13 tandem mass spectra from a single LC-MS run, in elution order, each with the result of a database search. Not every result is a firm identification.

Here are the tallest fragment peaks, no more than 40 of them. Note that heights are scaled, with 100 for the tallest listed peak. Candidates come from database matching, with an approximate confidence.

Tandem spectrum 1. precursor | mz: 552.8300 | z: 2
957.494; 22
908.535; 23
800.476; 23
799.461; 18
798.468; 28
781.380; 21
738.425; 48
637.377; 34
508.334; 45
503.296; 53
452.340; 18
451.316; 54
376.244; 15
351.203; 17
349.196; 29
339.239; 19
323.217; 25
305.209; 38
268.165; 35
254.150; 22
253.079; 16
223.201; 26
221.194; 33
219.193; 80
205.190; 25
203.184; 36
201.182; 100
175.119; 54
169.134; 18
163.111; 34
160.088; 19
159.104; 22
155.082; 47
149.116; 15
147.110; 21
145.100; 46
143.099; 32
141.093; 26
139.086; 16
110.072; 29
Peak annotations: 169.13: a2+ | 254.15: b3+ | 268.17: int. PGL | 305.21: tag ion | 451.32: y1+ | 503.30: y7++ | 508.33: y2+ | 637.38: y3+ | 738.43: y4+ | 908.54: y6+
First choice: VPGLTEGK[iTRAQ8plex] - almost certain
Chemical formula: C42[13C]7H85N12[15N]O15 | Matched intensity: 29% | Precursor neutral mass: 1103.645 Da | Order not shown by the fragments: none

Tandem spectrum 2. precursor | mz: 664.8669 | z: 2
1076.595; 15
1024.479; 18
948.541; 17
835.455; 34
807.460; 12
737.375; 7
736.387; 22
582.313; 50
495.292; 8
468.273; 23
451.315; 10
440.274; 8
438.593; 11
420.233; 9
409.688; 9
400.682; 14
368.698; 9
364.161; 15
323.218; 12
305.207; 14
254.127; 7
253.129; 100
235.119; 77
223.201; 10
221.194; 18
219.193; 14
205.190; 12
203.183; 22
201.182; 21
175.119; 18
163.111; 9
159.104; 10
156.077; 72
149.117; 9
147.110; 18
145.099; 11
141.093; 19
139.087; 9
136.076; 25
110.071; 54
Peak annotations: 110.07: imm H | 136.08: imm Y | 156.08: y1+ | 235.12: y2-H2O+ | 253.13: y2+ | 364.16: y3-NH3+ | 440.27: a1+ | 468.27: b1+ | 495.29: int. PGVLQ | 582.31: b2+ | 736.39: b4+ | 807.46: a5+ | 835.46: b5+ | 948.54: b6+ | 1076.60: b7+
First choice: [iTRAQ8plex]-YNPGVLQPH - almost certain
Chemical formula: C54[13C]7H93N16[15N]O16 | Matched intensity: 63% | Precursor neutral mass: 1327.719 Da | Order not shown by the fragments: P3-G4

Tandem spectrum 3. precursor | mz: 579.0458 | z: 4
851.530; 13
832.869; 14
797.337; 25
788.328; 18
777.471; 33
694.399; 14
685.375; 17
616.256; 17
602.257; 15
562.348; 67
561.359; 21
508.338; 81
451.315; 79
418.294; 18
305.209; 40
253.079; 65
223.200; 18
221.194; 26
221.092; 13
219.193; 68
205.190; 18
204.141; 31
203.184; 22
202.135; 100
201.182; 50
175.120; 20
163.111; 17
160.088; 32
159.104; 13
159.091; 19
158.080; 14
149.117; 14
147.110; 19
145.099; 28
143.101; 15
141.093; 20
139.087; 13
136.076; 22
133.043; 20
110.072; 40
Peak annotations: 110.07: imm H | 133.04: imm C(cam) | 451.32: y1+ | 508.34: y2+ | 616.26: b9++ | 788.33: b13-H2O++ | 797.34: b13++
First choice: FRDC[Carbamidomethyl]VQC[Carbamidomethyl]QHFGTGVLGK[iTRAQ8plex] - more likely than not
Precursor neutral mass: 2312.154 Da

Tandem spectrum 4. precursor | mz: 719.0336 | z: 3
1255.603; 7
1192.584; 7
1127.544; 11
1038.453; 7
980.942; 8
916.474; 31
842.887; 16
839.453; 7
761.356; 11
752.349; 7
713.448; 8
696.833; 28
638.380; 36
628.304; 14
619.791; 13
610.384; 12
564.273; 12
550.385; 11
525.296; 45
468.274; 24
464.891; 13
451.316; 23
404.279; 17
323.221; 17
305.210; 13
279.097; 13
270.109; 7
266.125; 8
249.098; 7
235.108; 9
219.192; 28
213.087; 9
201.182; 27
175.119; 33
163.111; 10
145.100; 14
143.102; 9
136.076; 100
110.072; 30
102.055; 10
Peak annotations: 102.06: imm E | 136.08: imm Y | 270.11: int. GPD | 404.28: b1+ | 451.32: y1+ | 550.39: y2+ | 713.45: y3+
First choice: [iTRAQ8plex]-VYGGC[Carbamidomethyl]EGPDAMYVK[iTRAQ8plex] at M+1 - about even
Precursor neutral mass: 2154.079 Da (M+1 peak)

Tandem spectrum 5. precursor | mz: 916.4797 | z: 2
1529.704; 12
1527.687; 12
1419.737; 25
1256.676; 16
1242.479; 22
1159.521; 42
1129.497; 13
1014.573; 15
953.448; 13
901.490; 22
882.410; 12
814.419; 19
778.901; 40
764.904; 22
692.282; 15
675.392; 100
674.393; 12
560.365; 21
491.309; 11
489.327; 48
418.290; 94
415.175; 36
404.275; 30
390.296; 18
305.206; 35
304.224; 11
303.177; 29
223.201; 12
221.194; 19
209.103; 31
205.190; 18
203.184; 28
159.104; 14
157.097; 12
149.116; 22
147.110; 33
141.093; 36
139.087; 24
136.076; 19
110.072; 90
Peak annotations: 303.18: y2+ | 390.30: a1+ | 418.29: b1+ | 489.33: b2+ | 1129.50: y10+
First choice: [iTRAQ8plex]-LAITPAPAMEDDQR - about even
Precursor neutral mass: 1830.945 Da

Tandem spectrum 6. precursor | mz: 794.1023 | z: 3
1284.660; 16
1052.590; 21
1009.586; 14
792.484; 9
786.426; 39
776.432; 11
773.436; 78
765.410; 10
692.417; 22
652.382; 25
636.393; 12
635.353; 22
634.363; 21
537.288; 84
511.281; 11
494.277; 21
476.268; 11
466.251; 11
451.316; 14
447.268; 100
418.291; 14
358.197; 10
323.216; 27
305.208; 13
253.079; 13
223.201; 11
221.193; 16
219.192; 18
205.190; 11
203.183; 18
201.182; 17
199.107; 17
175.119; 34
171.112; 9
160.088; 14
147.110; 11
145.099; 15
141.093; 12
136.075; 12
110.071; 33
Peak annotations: 418.29: b1+ | 451.32: y1+ | 636.39: y4+ | 792.48: y6+
First choice: [iTRAQ8plex]-LAAQEEVDVDNVGVGGAK[iTRAQ8plex] at M+1 - about even; or [iTRAQ8plex]-LAAQEEVDVDN[Deamidated]VGVGGAK[iTRAQ8plex] - less likely
Precursor neutral mass: 2379.285 Da (M+1 peak)

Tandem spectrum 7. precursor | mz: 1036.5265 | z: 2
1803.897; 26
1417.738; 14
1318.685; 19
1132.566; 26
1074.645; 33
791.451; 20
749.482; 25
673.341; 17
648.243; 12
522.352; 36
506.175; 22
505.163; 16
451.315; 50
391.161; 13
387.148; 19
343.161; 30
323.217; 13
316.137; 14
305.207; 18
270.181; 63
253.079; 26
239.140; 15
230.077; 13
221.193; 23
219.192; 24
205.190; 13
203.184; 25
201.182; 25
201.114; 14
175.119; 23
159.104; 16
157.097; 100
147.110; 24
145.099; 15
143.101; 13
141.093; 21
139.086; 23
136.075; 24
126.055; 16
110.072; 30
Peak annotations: 136.08: imm Y | 343.16: b3+ | 391.16: int. NFE | 451.32: y1+ | 522.35: y2+ | 749.48: y5+ | 1074.65: y8+
First choice: IDNFEYTDPIDGAVAK[iTRAQ8plex] - highly likely
Chemical formula: C86[13C]7H142N21[15N]O31 | Matched intensity: 22% | Precursor neutral mass: 2071.038 Da | Order not shown by the fragments: I1-N3, F4-D8, P9-D11, G12-V14

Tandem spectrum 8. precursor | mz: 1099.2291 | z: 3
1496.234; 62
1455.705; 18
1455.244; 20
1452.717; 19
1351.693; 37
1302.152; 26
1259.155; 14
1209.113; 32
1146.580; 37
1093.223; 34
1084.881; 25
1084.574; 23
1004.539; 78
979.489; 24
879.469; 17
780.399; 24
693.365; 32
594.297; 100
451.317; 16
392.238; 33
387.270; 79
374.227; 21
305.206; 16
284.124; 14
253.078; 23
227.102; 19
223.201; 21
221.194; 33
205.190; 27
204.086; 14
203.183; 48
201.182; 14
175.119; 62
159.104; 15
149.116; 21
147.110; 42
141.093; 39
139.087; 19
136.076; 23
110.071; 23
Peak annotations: 175.12: y1+ | 387.27: y3+ | 392.24: b1+ | 594.30: b3+ | 693.37: b4+ | 780.40: b5+ | 879.47: b6+ | 979.49: y19++ | 1004.54: y10+ | 1093.22: parent-H2O+++ | 1146.58: b20++ | 1209.11: y24++ | 1302.15: y26++ | 1351.69: y27++ | 1452.72: y29++ | 1496.23: b28-NH3++
First choice: [iTRAQ8plex]-SSDVSVGTTVTPTGWGRPSDSASGISDVLR - highly likely
Chemical formula: C132[13C]7H227N40[15N]O51 | Matched intensity: 56% | Precursor neutral mass: 3294.665 Da | Order not shown by the fragments: S2-D3, G7-T11, P12-D20, S21-D27, V28-L29

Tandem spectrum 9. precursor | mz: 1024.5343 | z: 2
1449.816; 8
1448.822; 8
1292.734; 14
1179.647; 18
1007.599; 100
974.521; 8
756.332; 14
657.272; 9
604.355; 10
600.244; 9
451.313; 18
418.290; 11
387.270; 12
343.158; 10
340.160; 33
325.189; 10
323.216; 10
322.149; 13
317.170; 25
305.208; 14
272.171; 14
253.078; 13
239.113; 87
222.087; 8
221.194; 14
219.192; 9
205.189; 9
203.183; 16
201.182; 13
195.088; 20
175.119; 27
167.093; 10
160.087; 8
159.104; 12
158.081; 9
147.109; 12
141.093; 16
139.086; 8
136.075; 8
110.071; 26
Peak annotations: 110.07: imm H | 175.12: y1+ | 239.11: b2+ | 272.17: y2+ | 322.15: b3-H2O+ | 325.19: int. PNL | 340.16: b3+ | 600.24: b5+ | 657.27: b6+ | 756.33: b7+ | 1007.60: y9+ | 1179.65: y11+ | 1292.73: y12+ | 1448.82: y14+ | 1449.82: y14+ 13C
First choice: THTMEGVIGDPNLQGIIPR - almost certain
Chemical formula: C88H146N26O28S | Matched intensity: 56% | Precursor neutral mass: 2047.054 Da | Order not shown by the fragments: T1-H2, M4-E5, G9-D10, P11-I17

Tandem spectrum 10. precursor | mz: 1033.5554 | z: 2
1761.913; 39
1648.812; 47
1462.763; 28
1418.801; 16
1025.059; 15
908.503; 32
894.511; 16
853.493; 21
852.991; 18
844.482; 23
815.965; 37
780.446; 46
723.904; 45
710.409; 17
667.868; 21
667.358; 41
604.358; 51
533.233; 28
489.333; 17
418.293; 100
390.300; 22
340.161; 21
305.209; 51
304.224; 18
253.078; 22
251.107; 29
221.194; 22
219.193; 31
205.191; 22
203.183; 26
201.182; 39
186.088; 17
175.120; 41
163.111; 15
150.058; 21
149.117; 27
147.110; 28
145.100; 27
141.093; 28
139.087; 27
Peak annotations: 150.06: y1+ | 186.09: int. GQ | 251.11: y2+ | 340.16: int. PNQ | 390.30: a1+ | 418.29: b1+ | 489.33: b2+ | 604.36: b3+ | 667.36: b9++ | 723.90: b10++ | 780.45: b11++ | 815.97: b12++ | 844.48: b13++ | 908.50: b14++ | 1025.06: parent-NH3++ | 1462.76: y13+ | 1648.81: y15+
First choice: [iTRAQ8plex]-IADSFRPNQILAGQTM - almost certain
Chemical formula: C83[13C]7H148N25[15N]O27S | Matched intensity: 50% | Precursor neutral mass: 2065.096 Da | Order not shown by the fragments: S4-Q9

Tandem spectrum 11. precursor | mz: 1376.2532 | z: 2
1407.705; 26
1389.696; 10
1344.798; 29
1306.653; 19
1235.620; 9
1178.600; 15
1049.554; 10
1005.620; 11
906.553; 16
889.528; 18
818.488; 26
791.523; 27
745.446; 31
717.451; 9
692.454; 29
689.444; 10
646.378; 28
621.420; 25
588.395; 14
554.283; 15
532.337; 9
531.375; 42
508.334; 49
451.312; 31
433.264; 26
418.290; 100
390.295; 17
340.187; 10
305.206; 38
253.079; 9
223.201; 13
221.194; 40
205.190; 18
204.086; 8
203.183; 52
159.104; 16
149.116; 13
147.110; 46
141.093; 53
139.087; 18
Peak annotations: 340.19: int. PLE | 390.30: a1+ | 418.29: b1+ | 451.31: y1+ | 508.33: y2+ | 531.38: b2+ | 554.28: int. PLEVD | 588.40: b3+ | 621.42: y3+ | 689.44: b4+ | 692.45: y4+ | 791.52: y5+ | 818.49: b5+ | 889.53: b6+ | 906.55: y6+ | 1005.62: y7+ | 1049.55: b7+ | 1178.60: b8+ | 1235.62: b9+ | 1306.65: b10+ | 1344.80: y10+ | 1389.70: b11-H2O+ | 1407.71: b11+
First choice: [iTRAQ8plex]-ILGTEAC[Carbamidomethyl]EGATPLEVDVALGK[iTRAQ8plex] - almost certain
Chemical formula: C106[13C]14H203N29[15N]2O39S | Matched intensity: 57% | Precursor neutral mass: 2750.492 Da | Order not shown by the fragments: P12-E14

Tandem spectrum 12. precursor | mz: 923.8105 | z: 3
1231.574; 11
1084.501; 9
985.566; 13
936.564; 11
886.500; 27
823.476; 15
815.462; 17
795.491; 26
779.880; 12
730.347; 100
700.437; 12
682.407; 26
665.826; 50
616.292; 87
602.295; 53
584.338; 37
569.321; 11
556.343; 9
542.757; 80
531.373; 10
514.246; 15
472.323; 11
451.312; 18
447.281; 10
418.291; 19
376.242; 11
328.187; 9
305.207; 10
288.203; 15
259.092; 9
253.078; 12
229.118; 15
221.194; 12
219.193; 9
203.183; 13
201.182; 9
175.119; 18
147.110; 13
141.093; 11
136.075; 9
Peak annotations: 136.08: imm Y | 175.12: y1+ | 288.20: y2+ | 472.32: y4+ | 569.32: b2+ | 682.41: b3+ | 700.44: y6+ | 795.49: b4+ | 815.46: y7+ | 886.50: y8+ | 985.57: y9+
First choice: [iTRAQ8plex]-TYLIQEDGATEEEVADEVAIIR at M+1 - highly likely
Chemical formula: C113[13C]7H194N29[15N]O44 | Matched intensity: 21% | Precursor neutral mass: 2768.410 Da (M+1 peak) | Order not shown by the fragments: T1-Y2, Q5-E13, E17-V18, A19-I20

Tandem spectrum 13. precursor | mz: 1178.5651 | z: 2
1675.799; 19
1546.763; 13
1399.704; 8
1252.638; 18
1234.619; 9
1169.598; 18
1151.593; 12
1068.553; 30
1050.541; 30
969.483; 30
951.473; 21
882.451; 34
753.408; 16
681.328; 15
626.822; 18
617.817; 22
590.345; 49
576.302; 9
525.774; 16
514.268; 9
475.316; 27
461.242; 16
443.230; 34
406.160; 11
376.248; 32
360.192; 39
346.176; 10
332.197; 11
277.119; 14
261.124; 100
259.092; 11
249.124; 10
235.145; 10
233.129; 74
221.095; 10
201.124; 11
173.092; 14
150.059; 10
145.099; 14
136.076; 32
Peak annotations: 136.08: imm Y | 145.10: int. TA-CO | 150.06: y1+ | 173.09: int. TA | 201.12: int. VT | 221.10: y2+ | 233.13: int. PY-CO | 249.12: int. TF | 259.09: int. EE | 261.12: int. PY | 277.12: int. FE | 360.19: int. PYV | 376.25: b1+ | 406.16: int. FEE | 461.24: int. PYVT | 475.32: b2+ | 590.35: b3+ | 681.33: y6+ | 753.41: b4+ | 882.45: b5+ | 951.47: b6-H2O+ | 969.48: b6+ | 1050.54: b7-H2O+ | 1068.55: b7+ | 1151.59: b8-H2O+ | 1169.60: b8+ | 1252.64: b9-H2O+ | 1399.70: b10-H2O+ | 1546.76: b11+ | 1675.80: b12+
First choice: [iTRAQ8plex]-AVDYESVTTFEEPYVTAM - almost certain
Chemical formula: C99[13C]7H158N21[15N]O36S | Matched intensity: 83% | Precursor neutral mass: 2355.116 Da | Order not shown by the fragments: T9-E11, P13-T16

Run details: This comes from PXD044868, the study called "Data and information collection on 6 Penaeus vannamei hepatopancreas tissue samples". Sample: Penaeus vannamei. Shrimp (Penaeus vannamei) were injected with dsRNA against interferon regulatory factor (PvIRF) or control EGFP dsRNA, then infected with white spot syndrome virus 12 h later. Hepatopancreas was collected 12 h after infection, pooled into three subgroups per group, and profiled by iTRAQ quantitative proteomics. Protein digestion was performed with trypsin. Spectrometer: Q Exactive HF.